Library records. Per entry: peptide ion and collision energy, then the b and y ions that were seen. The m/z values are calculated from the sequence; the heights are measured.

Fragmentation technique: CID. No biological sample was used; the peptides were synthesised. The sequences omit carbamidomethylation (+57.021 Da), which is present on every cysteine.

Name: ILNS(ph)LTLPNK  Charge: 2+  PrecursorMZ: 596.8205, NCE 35
```
227.175  12 "b2"
261.156  7 "y2"
286.674  1 "y5++"
341.218  19 "b3"
343.216  2 "y6++"
358.208  100 "y3"
426.715  3 "y7++"
471.293  38 "y4"
483.736  15 "y8++"
508.217  4 "b4"
540.278  18 "y9++"
572.340  36 "y5"
621.301  3 "b5"
685.424  5 "y6"
722.348  11 "b6"
835.432  14 "b7"
852.423  6 "y7"
932.485  4 "b8"
966.466  21 "y8"
1046.528  4 "b9"
1079.550  2 "y9"
```

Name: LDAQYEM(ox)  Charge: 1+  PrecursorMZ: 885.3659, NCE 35
```
295.096  5 "y2"
300.155  2 "b3"
428.214  15 "b4"
458.159  46 "y3"
586.218  15 "y4"
591.277  50 "b5"
657.255  29 "y5"
720.320  100 "b6"
772.282  2 "y6"
```

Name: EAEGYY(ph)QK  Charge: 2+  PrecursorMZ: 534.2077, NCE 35
```
201.087  3 "b2"
275.171  10 "y2"
330.130  4 "b3"
341.136  3 "y4++"
369.647  29 "y5++"
387.151  2 "b4"
434.168  45 "y6++"
469.686  11 "y7++"
518.201  100 "y3"
550.214  2 "b5"
681.264  22 "y4"
738.286  96 "y5"
793.244  2 "b6"
867.328  11 "y6"
921.303  8 "b7"
938.366  2 "y7"
```

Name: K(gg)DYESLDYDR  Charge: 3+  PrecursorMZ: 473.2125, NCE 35
```
175.119  3 "y1"
227.108  3 "y3++"
284.622  11 "y4++"
290.146  8 "y2"
325.643  3 "b4++"
341.164  14 "y5++"
358.172  3 "b2"
369.159  6 "b5++"
384.680  16 "y6++"
425.701  36 "b6++"
449.201  2 "y7++"
453.209  36 "y3"
483.214  18 "b7++"
521.235  2 "b3"
530.733  2 "y8++"
564.746  6 "b8++"
568.236  100 "y4"
588.246  8 "y9++"
622.259  2 "b9++"
650.278  12 "b4"
681.320  5 "y5"
737.310  21 "b5"
768.352  2 "y6"
850.394  5 "b6"
```

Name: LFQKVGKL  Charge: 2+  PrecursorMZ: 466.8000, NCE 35
```
208.647  15 "y4++"
261.160  21 "b2"
317.218  9 "y3"
336.724  6 "y6++"
389.218  13 "b3"
401.253  74 "b7++"
410.258  100 "y7++"
416.287  17 "y4"
517.313  2 "b4"
544.382  17 "y5"
616.382  9 "b5"
672.440  51 "y6"
673.403  15 "b6"
801.498  13 "b7"
819.509  13 "y7"
```

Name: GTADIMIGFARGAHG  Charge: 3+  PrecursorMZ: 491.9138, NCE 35
```
159.076  3 "b2"
345.140  3 "b4"
358.185  6 "y7++"
386.696  11 "y8++"
443.238  12 "y9++"
458.225  8 "b5"
508.758  42 "y10++"
565.300  19 "y11++"
589.265  2 "b6"
622.814  40 "y12++"
658.332  100 "y13++"
699.851  2 "b14++"
702.349  2 "b7"
708.856  2 "y14++"
```

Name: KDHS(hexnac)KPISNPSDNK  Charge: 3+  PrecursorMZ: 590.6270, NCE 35
```
244.129  14 "b2"
261.156  56 "y2"
376.183  1 "y3"
381.188  3 "b3"
486.243  8 "y9++"
505.269  3 "b7++"
560.267  13 "y5"
605.807  1 "b9++"
654.333  50 "b10++"
674.310  5 "y6"
695.346  5 "y11++"
755.363  100 "b12++"
761.342  3 "y7"
763.876  28 "y12++"
812.384  8 "b13++"
821.389  61 "y13++"
971.479  15 "y9"
1307.659  20 "b10"
```

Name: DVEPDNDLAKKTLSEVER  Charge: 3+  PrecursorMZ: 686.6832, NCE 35
```
215.103  3 "b2"
344.145  3 "b3"
619.305  4 "y5"
637.377  3 "y11++"
663.830  1 "b12++"
670.268  2 "b6"
732.389  2 "y6"
751.912  6 "y13++"
809.426  3 "y14++"
833.436  4 "y7"
857.952  100 "y15++"
922.473  23 "y16++"
```

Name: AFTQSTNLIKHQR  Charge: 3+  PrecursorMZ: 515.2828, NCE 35
```
219.113  8 "b2"
220.622  3 "y3++"
320.160  3 "b3"
440.236  3 "y3"
505.299  8 "y8++"
548.815  21 "y9++"
612.844  19 "y10++"
663.368  100 "y11++"
736.902  1 "y12++"
```

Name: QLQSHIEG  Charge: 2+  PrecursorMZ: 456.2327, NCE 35
```
205.082  21 "y2"
242.150  13 "b2"
318.166  16 "y3"
335.661  26 "y6++"
354.195  18 "b6++"
370.208  7 "b3"
392.203  5 "y7++"
418.717  100 "b7++"
542.257  77 "y5"
594.299  7 "b5"
670.315  39 "y6"
707.383  21 "b6"
783.400  3 "y7"
```